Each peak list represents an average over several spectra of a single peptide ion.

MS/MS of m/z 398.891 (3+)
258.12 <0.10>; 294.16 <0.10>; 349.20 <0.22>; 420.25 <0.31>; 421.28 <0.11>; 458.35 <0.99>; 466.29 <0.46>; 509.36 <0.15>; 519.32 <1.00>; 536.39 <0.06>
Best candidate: EQHAAISALVR - 0.90
Modified residues: none
Fragment assignments: {"y4": 458.35, "b2": 258.12, "b4": 466.29}

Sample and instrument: Source species: Zea mays. Which fragmentation method? HCD. Fragments were measured at unit resolution, so match them within 0.5 m/z.